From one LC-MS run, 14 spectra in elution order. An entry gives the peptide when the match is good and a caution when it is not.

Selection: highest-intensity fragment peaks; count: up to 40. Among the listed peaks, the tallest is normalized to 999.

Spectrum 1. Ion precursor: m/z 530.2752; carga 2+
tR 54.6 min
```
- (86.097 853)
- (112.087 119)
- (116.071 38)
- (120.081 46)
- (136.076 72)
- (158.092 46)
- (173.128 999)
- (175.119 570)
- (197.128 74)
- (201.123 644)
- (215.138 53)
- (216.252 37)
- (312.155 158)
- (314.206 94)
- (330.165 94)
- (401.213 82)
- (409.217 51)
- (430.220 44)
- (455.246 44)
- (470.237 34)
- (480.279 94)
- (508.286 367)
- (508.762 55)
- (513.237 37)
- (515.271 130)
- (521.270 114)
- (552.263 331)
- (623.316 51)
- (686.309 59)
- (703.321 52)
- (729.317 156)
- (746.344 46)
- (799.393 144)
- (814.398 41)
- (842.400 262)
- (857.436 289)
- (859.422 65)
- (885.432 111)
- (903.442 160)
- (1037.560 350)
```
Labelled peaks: 175.119: y1 +R, 409.217: y3 +YA, 508.286: y4 +V, 746.344: y6 +TD(na), 859.422: y7 +I, 430.220: y7 2+, 201.123: b2 +SI, 314.206: b3 +I, 552.263: b5 +TD(na), 814.398: b7 +VY, 885.432: b8 +A, 158.092: y1-NH3, 729.317: y6-NH3, 842.400: y7-NH3, 173.128: a2, 857.436: a8, 521.270: p-H2O 2+, 197.128: IT-H2O internal, 215.138: IT internal, 86.097: L/I immonium, 112.087: R-NH3 immonium, 136.076: Y immonium
Assignment: SIITDVYAR, carrying a sodium ion in place of a proton (+21.982 Da) at an undetermined site
Conf.: 0.90
Protein's organism: Streptococcus mutans

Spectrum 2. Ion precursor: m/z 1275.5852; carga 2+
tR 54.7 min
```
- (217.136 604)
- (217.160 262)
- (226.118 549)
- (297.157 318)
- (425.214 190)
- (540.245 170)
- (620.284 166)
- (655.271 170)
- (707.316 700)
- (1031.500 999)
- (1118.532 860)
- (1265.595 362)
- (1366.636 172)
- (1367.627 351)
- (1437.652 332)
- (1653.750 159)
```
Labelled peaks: 620.284: y5, 707.316: y6 +S, 1031.500: y9 +PNI, 1118.532: y10 +S, 1265.595: y11 +F, 1366.636: y12 +T, 1437.652: y13 +A, 226.118: PQ internal, 297.157: PQA internal, 425.214: PQAQ internal
Assignment: IEPQAQDDSQATFSPNISSQEEK as its M+1 isotope
Conf.: 0.75
Runners-up: IEPQAQDDSQ(deam)ATFSPNISSQEEK (0.15)
Protein's organism: Streptococcus mutans

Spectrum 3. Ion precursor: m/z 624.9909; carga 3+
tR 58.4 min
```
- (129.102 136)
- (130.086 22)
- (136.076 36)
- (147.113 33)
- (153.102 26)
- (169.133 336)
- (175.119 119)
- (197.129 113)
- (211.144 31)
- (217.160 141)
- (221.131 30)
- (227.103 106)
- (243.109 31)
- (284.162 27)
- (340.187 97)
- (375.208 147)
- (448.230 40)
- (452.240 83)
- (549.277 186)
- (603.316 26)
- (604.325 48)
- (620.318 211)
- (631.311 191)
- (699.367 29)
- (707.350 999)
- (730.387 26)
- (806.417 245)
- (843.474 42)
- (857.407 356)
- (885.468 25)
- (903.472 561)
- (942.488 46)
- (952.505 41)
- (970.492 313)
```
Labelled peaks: 175.119: y1 +R, 448.230: y3 +C(pam)V, 549.277: y4 +T, 620.318: y5 +A, 707.350: y6 +S, 806.417: y7 +V, 903.472: y8 +P, 452.240: y8 2+, 631.311: b5, 857.407: b7 +PE, 970.492: b8 +L, 885.468: y8-H2O, 603.316: a5, 169.133: PV-CO internal, 197.129: PV internal, 211.144: LP internal, 227.103: EP internal, 284.162: PVS internal, 340.187: PEL internal
Assignment: KIMEEPELPVSATC(pam)VR
Conf.: 0.75

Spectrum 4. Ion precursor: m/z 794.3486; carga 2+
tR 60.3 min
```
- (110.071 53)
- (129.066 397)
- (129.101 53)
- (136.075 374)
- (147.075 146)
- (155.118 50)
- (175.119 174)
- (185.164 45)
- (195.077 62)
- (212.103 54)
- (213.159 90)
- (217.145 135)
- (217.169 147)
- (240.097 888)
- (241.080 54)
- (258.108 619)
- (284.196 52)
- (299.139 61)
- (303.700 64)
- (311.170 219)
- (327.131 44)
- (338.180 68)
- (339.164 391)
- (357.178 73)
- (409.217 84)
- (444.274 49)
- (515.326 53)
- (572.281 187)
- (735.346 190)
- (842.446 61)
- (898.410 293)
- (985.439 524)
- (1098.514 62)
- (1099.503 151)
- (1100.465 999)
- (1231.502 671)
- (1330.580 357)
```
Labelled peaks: 175.119: y1 +R, 338.180: y2 +Y, 409.217: y3 +A, 572.281: y4 +Y, 735.346: y5 +Y, 898.410: y6 +Y, 985.439: y7 +S, 1100.465: y8 +N(deam), 1231.502: y9 +M, 1330.580: y10 +V, 258.108: b2 +EQ, 357.178: b3 +V, 240.097: b2-H2O, 241.080: b2-NH3, 339.164: b3-H2O, 299.139: YY-CO internal, 327.131: YY internal, 136.075: Y immonium
Assignment: EQVMN(deam)SYYYAYR
Conf.: 0.99
Protein's organism: Streptococcus mutans

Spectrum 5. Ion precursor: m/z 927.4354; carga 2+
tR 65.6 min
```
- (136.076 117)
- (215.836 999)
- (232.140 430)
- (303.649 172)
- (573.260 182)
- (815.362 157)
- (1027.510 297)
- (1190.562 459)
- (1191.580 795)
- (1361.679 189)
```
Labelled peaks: 232.140: y2 +GR, 573.260: y5 +PEN(deam), 815.362: y7 +NQ, 1027.510: y9 +VI, 1190.562: y10 +Y, 136.076: Y immonium
Assignment: GYDSAGIYVINQPEN(deam)GR
Conf.: 0.90
Protein's organism: Streptococcus mutans

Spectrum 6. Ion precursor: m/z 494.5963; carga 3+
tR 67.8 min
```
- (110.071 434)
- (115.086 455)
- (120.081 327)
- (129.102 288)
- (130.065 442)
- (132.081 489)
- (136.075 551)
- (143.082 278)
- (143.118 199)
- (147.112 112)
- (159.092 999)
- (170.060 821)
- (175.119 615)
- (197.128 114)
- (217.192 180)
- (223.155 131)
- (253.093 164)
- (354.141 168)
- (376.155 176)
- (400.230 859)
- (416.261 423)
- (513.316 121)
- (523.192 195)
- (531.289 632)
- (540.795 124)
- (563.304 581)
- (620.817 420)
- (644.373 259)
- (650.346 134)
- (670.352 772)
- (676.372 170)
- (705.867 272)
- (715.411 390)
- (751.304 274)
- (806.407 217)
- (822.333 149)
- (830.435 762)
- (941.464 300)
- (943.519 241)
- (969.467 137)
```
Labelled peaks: 175.119: y1 +R, 400.230: y3 +PQ, 513.316: y4 +I, 676.372: y5 +Y, 620.817: y10 2+, 670.352: y11 2+ +V, 705.867: y12 2+ +A, 143.082: b2 +AA, 806.407: b8, 969.467: b9 +Y, 115.086: a2, 941.464: a9, 136.075: Y immonium
Assignment: AAVDLSVQYIPQR with a sodium ion in place of a proton (+21.982 Da) (unlocalised)
Conf.: 0.90
Protein's organism: Streptococcus mutans

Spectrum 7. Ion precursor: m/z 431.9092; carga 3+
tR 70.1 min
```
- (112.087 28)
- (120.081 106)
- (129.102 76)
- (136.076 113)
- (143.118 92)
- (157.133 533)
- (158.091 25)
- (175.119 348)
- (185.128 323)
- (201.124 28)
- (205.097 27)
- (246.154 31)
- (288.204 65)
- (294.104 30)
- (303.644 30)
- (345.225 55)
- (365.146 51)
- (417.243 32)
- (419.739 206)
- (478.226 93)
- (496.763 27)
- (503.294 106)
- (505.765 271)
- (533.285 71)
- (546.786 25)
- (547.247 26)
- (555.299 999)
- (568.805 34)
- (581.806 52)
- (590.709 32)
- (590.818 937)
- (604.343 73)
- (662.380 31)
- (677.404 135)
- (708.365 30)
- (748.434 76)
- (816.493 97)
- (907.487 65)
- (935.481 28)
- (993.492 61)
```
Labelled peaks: 175.119: y1 +R, 246.154: y2 +A, 345.225: y3 +V, 503.294: y5 +GT, 604.343: y6 +T, 816.493: y8 +IV, 505.765: y10 2+ +GD(na), 555.299: y11 2+ +V, 590.818: y12 2+ +A, 185.128: b2 +LA, 478.226: b5 +VGD(na), 158.091: y1-NH3, 993.492: y10-NH3, 496.763: y10-H2O 2+, 546.786: y11-NH3 2+, 581.806: y12-H2O 2+, 157.133: a2, 201.124: VT internal, 294.104: VGD(na) internal, 112.087: R-NH3 immonium
Assignment: LAVGDIVTGTVAR, carrying a sodium ion in place of a proton (+21.982 Da) at an undetermined site
Conf.: 0.90
Protein's organism: Streptococcus mutans

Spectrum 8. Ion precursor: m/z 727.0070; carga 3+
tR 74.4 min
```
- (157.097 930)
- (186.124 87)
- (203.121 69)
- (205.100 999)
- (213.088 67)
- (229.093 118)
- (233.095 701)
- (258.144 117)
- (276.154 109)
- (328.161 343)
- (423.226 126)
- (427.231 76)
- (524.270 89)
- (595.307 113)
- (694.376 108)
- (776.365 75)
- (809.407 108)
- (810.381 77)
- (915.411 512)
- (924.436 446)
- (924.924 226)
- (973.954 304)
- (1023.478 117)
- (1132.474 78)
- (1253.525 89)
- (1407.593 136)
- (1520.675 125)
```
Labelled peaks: 276.154: y2 +EK, 423.226: y3 +F, 524.270: y4 +T, 595.307: y5 +A, 694.376: y6 +V, 809.407: y7 +D, 924.436: y8 +D, 1407.593: y12, 1520.675: y13 +I, 810.381: y14 2+ +V, 973.954: y17 2+ +VNN, 233.095: b2 +TM, 258.144: y2-H2O, 915.411: y16-H2O 2+, 205.100: a2, 229.093: NN internal, 328.161: VNN internal, 427.231: VNNV internal
Assignment: TMVNNVISMDKDDVATFEK plus a sodium ion in place of a proton (+21.982 Da), site not determined
Conf.: 0.90
Protein's organism: Streptococcus mutans

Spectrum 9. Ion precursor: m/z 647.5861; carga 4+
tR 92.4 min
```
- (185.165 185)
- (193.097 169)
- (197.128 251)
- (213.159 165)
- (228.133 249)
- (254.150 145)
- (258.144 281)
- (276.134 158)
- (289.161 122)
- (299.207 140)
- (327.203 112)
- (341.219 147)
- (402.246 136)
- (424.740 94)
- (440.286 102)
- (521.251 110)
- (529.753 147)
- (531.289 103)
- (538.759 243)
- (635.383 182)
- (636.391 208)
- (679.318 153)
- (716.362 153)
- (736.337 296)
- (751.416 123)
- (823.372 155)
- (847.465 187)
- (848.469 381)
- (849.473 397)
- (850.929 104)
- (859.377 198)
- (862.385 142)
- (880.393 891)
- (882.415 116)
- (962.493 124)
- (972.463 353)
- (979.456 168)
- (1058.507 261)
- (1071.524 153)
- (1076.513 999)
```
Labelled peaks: 521.251: y4, 679.318: y6 +GT, 736.337: y7 +G, 823.372: y8 +S, 880.393: y9 +G, 979.456: y10 +V, 1076.513: y11 +P, 538.759: y11 2+, 258.144: b3 +SGL, 859.377: b9, 972.463: b10 +I, 1071.524: b11 +V, 862.385: y9-H2O, 1058.507: y11-H2O, 529.753: y11-H2O 2+, 185.165: LV-CO internal, 197.128: VP internal, 213.159: LV internal, 228.133: NI internal, 254.150: GVP internal, 327.203: NIV internal, 341.219: IVAG internal, 440.286: NIVI internal
Assignment: SGLVESGDNIVIVAGVPVGSGGTNTMR as its M+1 isotope
Conf.: 0.90
Protein's organism: Streptococcus mutans

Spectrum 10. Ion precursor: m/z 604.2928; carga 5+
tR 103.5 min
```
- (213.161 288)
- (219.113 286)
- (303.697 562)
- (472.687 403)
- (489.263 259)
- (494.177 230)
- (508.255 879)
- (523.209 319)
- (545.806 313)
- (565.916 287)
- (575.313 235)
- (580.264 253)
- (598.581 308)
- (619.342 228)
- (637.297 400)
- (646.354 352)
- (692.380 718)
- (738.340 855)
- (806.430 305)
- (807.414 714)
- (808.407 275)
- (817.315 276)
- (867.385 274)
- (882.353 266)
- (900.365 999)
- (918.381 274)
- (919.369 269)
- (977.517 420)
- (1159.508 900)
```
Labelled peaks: 692.380: y6, 807.414: y7 +N(deam), 977.517: y9 +GI, 489.263: y9 2+, 545.806: y10 2+ +L, 619.342: y11 2+ +F, 918.381: b8, 1159.508: b11 +LAG, 580.264: b11 2+, 646.354: y12-NH3 2+, 494.177: b4-H2O, 900.365: b8-H2O, 219.113: AF internal
Assignment: ENMHYAATLAGMAFSNAFLGIN(deam)HSLAHK
Conf.: 0.85
Protein's organism: Streptococcus mutans

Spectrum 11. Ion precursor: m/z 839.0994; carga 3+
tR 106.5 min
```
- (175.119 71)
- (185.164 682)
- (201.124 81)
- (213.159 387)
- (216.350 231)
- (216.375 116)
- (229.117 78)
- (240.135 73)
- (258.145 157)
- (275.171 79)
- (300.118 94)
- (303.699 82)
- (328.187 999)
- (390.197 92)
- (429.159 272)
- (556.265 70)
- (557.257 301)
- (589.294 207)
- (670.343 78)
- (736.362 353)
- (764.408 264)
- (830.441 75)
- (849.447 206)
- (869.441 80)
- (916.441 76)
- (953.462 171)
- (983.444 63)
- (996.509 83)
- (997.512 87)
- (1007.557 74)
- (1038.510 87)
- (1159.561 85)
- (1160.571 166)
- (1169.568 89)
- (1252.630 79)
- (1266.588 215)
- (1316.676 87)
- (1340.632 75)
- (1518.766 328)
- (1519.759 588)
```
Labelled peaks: 275.171: y2 +QK, 390.197: y3 +D, 589.294: y5 +AQ, 736.362: y6 +F, 849.447: y7 +I, 996.509: y8 +F, 213.159: b2 +VI, 328.187: b3 +D, 1518.766: b13, 258.145: y2-NH3, 185.164: a2, 201.124: ID-CO internal, 229.117: ID internal, 300.118: PSD internal, 997.512: y8 isotope, 1519.759: b13 isotope
Assignment: VIDLPSDQKPYVYFIFAQDQK as its M+1 isotope
Conf.: 0.65
Runners-up: VIDLPSDQ(deam)KPYVYFIFAQDQK (0.20)

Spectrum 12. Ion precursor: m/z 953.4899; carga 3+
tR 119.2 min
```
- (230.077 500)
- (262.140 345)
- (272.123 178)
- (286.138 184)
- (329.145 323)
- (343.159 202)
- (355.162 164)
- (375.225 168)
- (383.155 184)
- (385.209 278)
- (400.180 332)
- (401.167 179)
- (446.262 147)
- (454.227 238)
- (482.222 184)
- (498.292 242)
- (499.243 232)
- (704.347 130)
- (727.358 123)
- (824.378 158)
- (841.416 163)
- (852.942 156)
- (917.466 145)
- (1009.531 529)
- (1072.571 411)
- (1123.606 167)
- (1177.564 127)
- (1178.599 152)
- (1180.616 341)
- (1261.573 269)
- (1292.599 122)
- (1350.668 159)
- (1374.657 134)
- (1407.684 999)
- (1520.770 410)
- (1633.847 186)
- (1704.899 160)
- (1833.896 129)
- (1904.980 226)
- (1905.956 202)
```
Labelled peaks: 262.140: y2 +DK, 375.225: y3 +I, 446.262: y4 +A, 1072.571: y9, 1350.668: y11 +YD, 1407.684: y12 +G, 704.347: y12 2+, 1520.770: y13 +I, 1633.847: y14 +L, 1704.899: y15 +A, 852.942: y15 2+, 917.466: y16 2+ +E, 1904.980: y17 +A, 1009.531: y18 2+ +I, 1180.616: y21 2+ +N(deam)NI, 286.138: b3 +AVD, 400.180: b4 +N, 499.243: b5 +V, 841.416: b8 +N(deam)NI, 383.155: b4-NH3, 482.222: b5-NH3, 824.378: b8-NH3, 230.077: DN internal, 272.123: AEA internal, 329.145: VDN internal, 343.159: N(deam)NI internal, 385.209: IAEA internal
Assignment: AVDNVN(deam)NIIAEALIGYDVRDQQAIDK
Conf.: 0.65
Runners-up: AVDNVNN(deam)IIAEALIGYDVRDQQAIDK (0.20); AVDN(deam)VNNIIAEALIGYDVRDQQAIDK (0.05)
Protein's organism: Streptococcus mutans

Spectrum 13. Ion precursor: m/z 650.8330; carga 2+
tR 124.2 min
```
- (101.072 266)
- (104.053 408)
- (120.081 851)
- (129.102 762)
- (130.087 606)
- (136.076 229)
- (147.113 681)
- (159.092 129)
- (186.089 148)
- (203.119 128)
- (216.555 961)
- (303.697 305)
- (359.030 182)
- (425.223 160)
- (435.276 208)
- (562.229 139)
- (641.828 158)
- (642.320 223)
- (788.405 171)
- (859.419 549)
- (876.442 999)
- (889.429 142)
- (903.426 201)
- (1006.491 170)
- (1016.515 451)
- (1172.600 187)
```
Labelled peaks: 147.113: y1 +K, 425.223: y3 +FM, 562.229: y4 +D(na), 788.405: y6 +LI, 903.426: y7 +D, 1016.515: y8 +L, 1172.600: y10 +GV, 186.089: b2 +QG, 876.442: b8, 129.102: y1-H2O, 130.087: y1-NH3, 859.419: b8-NH3, 1006.491: b9-NH3, 101.072: a1, 641.828: p-H2O 2+, 642.320: p-NH3 2+, 104.053: M immonium, 120.081: F immonium
Assignment: QGVLDLIDFMK plus a sodium ion in place of a proton (+21.982 Da), site not determined
Conf.: 0.90
Protein's organism: Streptococcus mutans

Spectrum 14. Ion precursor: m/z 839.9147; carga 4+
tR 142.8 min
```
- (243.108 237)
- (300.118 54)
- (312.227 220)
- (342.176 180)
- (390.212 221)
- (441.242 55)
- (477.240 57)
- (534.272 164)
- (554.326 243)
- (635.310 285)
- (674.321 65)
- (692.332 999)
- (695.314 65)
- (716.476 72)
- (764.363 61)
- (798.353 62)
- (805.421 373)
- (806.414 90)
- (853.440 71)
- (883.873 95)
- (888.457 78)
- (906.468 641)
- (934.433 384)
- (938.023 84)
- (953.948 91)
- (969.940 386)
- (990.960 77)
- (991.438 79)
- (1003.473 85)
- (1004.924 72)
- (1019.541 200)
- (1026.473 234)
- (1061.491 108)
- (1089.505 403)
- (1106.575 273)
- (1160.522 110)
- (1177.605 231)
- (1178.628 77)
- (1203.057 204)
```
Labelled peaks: 390.212: y3 +WGK, 477.240: y4 +S, 534.272: y5 +G, 635.310: y6 +T, 692.332: y7 +G, 805.421: y8 +L, 906.468: y9 +T, 1019.541: y10 +L, 1106.575: y11 +S, 1177.605: y12 +A, 953.948: y18 2+, 1003.473: y19 2+ +V, 1089.505: y21 2+ +GD, 1203.057: y24 2+ +GGI, 312.227: b3 +VLV, 554.326: b5 +NQ, 853.440: b8 +PDS, 674.321: y7-H2O, 888.457: y9-H2O, 243.108: NQ internal, 300.118: PDS internal, 342.176: VNQ internal
Assignment: VLVNQPDSVGGIGDVYTDALQASLTLGTGSWGK and a potassium ion in place of a proton (+37.956 Da), position not fixed by the fragments
Conf.: 0.90
Protein's organism: Streptococcus mutans

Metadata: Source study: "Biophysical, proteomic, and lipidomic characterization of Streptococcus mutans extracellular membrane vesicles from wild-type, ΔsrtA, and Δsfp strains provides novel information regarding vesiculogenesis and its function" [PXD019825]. Sample origin: Streptococcus mutans serotype C. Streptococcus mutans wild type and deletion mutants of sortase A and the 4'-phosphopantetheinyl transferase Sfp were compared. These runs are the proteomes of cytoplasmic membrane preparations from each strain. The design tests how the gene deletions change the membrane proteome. Recorded for this sample: material: cytoplasmic membrane; medium: Terleckyj defined medium; genotype: srtA deletion. Enzymatic digestion was performed using trypsin. The spectra were recorded on Q Exactive HF.